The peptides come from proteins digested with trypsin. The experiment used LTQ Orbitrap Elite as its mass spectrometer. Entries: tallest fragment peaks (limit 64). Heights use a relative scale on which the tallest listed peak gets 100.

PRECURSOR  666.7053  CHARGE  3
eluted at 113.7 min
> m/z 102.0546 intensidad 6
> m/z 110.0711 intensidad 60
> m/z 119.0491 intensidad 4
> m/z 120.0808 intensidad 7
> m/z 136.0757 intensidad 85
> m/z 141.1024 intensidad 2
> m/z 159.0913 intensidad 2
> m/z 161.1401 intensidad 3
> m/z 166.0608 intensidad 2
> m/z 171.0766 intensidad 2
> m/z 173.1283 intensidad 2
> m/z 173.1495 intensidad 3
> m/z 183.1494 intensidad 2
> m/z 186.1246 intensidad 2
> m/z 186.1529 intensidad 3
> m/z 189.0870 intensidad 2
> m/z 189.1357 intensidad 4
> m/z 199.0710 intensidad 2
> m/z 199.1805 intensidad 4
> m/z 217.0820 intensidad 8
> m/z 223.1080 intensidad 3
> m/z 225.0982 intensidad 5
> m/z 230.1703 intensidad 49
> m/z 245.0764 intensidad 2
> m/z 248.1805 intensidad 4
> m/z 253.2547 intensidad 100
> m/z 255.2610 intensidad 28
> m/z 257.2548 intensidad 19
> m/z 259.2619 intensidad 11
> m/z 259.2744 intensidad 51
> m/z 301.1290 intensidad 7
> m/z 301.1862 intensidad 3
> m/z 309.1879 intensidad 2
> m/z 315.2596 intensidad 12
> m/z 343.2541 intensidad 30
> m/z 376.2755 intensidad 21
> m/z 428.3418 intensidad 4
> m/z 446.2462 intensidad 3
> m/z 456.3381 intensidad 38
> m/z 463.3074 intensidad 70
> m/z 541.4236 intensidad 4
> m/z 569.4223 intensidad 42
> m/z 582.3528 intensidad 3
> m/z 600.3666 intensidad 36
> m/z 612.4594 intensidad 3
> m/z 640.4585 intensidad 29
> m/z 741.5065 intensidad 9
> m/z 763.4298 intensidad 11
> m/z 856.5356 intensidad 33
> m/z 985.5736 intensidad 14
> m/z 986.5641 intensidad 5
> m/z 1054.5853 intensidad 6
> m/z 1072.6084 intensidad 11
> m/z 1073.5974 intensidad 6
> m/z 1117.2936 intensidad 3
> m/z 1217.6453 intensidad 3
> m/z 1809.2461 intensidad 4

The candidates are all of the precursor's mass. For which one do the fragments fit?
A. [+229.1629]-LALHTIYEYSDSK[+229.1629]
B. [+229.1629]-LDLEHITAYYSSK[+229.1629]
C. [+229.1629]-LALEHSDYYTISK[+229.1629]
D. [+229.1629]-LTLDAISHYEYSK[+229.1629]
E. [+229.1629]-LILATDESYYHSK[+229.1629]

E = [+229.1629]-LILATDESYYHSK[+229.1629].

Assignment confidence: 0.99
Peak assignments:
- 136.0757: immonium Y
- 463.3074: y2
- 110.0711: immonium H
- 230.1703: whole tag
- 569.4223: b3
- 456.3381: b2
- 600.3666: y3
- 856.5356: b6
- 343.2541: b1
- 640.4585: b4
- 376.2755: y1
- 985.5736: b7
- 315.2596: a1
- 763.4298: y4
- 1072.6084: b8
- 741.5065: b5
- 217.0820: internal-TD
- 301.1290: internal-YH
- 102.0546: immonium E
- 225.0982: internal-HS
- 428.3418: a2
- 541.4236: a3
- 582.3528: y3-H2O
- 245.0764: internal-DE
- 199.0710: internal-TD-H2O
- 189.0870: internal-TD-CO